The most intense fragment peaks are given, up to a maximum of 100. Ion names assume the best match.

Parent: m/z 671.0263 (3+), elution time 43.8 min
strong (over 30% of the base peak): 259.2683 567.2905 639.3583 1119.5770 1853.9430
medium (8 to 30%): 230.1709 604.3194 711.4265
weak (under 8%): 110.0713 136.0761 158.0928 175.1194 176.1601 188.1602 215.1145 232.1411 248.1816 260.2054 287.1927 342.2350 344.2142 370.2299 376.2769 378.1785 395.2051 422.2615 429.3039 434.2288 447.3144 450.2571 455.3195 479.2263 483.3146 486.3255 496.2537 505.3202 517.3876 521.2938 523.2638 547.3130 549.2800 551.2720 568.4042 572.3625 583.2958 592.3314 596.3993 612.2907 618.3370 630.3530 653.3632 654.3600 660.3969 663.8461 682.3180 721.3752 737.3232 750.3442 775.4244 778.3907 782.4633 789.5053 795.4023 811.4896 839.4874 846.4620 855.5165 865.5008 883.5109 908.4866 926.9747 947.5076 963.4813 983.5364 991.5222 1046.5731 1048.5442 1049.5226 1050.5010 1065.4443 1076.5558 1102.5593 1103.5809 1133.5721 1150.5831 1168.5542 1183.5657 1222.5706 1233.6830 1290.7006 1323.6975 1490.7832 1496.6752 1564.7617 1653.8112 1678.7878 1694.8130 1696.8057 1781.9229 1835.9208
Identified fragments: 376.28: y1+ +K[TMT6plex], 447.31: y2+ +A, 789.51: y5+ +LTQ, 983.54: y7+ +GD[Cation:Na], 1233.68: y9+ +IH, 1290.70: y10+ +G, 1490.78: y12+ +AE, 287.19: b1+ +[TMT6plex]-G, 450.26: b2+ +Y, 521.29: b3+ +A, 592.33: b4+ +A, 721.38: b5+ +E, 778.39: b6+ +G, 1222.57: b10+, 1564.76: b13+ +LTQ, 429.30: y2-H2O+, 422.26: a2+, 110.07: H immonium, 136.08: Y immonium, 230.17: intact tag
Suggested sequence: [TMT6plex]-GYAAEGIHGDLTQAK[TMT6plex] with a sodium ion in place of a proton (+21.982 Da) (unlocalised) (confidence 40%); alternatively something else (confidence 60%)

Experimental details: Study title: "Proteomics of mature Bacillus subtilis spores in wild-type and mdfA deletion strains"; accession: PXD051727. Sample species: Bacillus subtilis PY79. Digestion: trypsin. Recorded on Orbitrap Fusion.